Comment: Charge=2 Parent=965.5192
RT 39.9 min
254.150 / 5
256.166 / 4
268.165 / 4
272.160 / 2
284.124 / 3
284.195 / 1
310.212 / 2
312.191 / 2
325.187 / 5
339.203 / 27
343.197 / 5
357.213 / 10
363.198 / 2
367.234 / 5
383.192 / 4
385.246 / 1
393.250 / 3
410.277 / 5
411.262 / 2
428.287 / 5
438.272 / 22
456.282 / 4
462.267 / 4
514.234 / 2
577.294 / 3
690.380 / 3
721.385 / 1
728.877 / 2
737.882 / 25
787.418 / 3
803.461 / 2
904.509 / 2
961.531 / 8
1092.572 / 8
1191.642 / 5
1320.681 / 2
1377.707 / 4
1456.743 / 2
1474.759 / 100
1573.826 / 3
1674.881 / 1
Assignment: ALATVPGEVMGTLLDVTSR (confident, 99%)
Modifications: none | Mass error: -0.1 ppm | Explained intensity: 89% | Protein: histidine kinase (BHS09_03080, A0AAE6FW30) | Location: 140-158 | Protein's organism: Myxococcus xanthus | Neutral mass: 1929.024 Da
Interpreted peaks: internal VPG at 254.150, b3 at 256.166, internal ATV at 272.160, internal PGE at 284.124, b4-H2O at 339.203, b4 at 357.213, y3 at 363.198, internal VPGE at 383.192, internal LATV at 385.246, a5 at 428.287, b5-H2O at 438.272, b5 at 456.282, y4 at 462.267, internal PGEVM at 514.234, y5 at 577.294, y6 at 690.380, b8-H2O at 721.385, y14-H2O 2+ at 728.877, y14 2+ at 737.882, y15 2+ at 787.418, y7 at 803.461, y8 at 904.509, y9 at 961.531, y10 at 1092.572, y11 at 1191.642, y12 at 1320.681, y13 at 1377.707, y14-H2O at 1456.743, y14 at 1474.759, y15 at 1573.826, y16 at 1674.881

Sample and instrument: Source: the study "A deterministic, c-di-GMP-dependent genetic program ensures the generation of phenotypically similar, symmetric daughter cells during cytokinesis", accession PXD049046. Biological source: Myxococcus xanthus. The sample: material: cells; treatment: biotin 100 µM and cephalexin 35 µg/ml; time: 4 h; medium: 1% CTT liquid medium; extract: streptavidin enrichment of biotinylated proteins, on-bead tryptic digest. Proteins were digested with trypsin. Acquisition: HCD on Orbitrap Exploris 480.